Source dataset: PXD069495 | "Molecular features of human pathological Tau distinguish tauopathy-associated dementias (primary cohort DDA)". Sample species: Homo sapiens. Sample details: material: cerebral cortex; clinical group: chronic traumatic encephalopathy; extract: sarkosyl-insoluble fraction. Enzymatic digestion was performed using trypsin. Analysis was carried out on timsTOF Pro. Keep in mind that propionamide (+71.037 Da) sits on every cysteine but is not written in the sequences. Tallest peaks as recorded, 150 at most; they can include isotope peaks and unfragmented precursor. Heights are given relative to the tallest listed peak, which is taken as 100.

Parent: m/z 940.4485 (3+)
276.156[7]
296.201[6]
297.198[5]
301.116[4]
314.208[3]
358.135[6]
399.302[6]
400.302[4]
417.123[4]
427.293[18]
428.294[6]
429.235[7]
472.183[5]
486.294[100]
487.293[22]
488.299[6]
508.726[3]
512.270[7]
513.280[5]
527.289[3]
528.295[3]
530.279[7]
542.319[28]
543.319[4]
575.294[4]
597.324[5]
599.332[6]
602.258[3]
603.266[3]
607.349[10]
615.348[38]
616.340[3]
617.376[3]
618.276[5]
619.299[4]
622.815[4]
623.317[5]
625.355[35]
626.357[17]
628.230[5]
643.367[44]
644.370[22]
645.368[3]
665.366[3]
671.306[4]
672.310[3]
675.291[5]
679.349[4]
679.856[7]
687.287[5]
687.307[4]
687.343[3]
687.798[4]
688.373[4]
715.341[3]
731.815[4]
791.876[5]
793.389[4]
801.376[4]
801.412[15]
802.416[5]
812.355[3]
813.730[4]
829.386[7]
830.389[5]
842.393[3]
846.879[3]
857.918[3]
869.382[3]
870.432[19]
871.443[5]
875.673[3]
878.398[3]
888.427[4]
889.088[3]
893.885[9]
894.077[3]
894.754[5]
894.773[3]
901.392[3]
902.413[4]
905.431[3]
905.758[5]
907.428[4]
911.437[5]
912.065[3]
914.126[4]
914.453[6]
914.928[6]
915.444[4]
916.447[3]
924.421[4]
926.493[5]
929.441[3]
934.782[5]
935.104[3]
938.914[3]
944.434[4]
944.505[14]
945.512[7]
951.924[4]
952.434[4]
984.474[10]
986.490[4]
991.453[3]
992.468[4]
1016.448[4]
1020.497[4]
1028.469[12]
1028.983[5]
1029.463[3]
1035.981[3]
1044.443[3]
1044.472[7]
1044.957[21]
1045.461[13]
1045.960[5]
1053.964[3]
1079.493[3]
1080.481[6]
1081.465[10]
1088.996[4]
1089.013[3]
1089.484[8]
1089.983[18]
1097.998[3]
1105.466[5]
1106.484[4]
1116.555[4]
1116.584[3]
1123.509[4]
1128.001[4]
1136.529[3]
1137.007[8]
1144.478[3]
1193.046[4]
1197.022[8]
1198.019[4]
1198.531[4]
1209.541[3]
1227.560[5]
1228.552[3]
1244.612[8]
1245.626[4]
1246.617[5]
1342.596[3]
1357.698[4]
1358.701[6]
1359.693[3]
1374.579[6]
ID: not identified
Precursor neutral mass: 2818.324 Da